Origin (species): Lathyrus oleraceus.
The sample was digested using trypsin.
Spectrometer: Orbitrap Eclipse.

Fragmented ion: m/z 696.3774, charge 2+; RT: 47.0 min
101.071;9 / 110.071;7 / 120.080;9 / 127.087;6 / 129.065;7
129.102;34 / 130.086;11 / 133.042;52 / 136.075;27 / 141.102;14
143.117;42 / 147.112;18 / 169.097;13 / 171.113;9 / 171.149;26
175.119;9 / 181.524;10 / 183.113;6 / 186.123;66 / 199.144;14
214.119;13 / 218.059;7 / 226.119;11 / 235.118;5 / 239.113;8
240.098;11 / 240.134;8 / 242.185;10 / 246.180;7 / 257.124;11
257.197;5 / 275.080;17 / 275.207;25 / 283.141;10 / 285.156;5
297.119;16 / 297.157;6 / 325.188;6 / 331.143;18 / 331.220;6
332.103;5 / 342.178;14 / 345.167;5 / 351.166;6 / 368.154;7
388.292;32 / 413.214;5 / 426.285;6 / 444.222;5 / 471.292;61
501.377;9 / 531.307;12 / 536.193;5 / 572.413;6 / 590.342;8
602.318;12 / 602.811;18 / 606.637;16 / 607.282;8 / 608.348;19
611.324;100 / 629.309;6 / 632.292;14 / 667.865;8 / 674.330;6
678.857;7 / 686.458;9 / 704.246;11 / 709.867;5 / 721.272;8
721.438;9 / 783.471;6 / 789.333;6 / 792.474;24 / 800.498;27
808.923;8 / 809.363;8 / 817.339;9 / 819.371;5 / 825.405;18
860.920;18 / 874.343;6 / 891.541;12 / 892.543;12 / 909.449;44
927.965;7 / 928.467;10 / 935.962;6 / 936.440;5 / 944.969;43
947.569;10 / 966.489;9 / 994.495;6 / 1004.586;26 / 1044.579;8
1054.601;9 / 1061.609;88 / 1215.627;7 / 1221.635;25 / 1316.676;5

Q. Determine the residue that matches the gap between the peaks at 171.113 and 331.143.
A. Delta = 160.030; match: cysteine (C) with carbamidomethylation (residue mass 160.031).

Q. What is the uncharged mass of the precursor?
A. It is 1390.740 Da, since (m/z − 1.00728) × 2 gives that value.

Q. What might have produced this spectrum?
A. GLC[+57.0215]GGFNNAILKK
How sure: firm

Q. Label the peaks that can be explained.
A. 147.112 y1+ +K | 275.207 y2+ +K | 388.292 y3+ +L | 501.377 y4+ +I | 572.413 y5+ +A | 686.458 y6+ +N | 800.498 y7+ +N | 947.569 y8+ +F | 1004.586 y9+ +G | 1061.609 y10+ +G | 531.307 y10++ | 1221.635 y11+ +C[+57.0215] | 611.324 y11++ | 667.865 y12++ +L | 171.113 b2+ +GL | 331.143 b3+ +C[+57.0215] | 129.102 y1-H2O+ | 130.086 y1-NH3+ | 257.197 y2-H2O+ | 783.471 y7-NH3+ | 1044.579 y10-NH3+ | 602.811 y11-NH3++ | 874.343 b9-NH3+ | 143.117 a2+ | 275.080 int(C[+57.0215]GG) | 413.214 int(NNAI) | 120.080 immonium F | 133.042 immonium C(cam)
Probably co-isolated: NVQQGAATTC[+57.0215]YVALHPQVK, charge 3, m/z 695.69; its peaks: 214.119 b2+ | 246.180 y2+ | 342.178 b3+ | 471.292 y4+ | 608.348 y5+ | 721.438 y6+ | 792.474 y7+ | 891.541 y8+ | 1054.601 y9+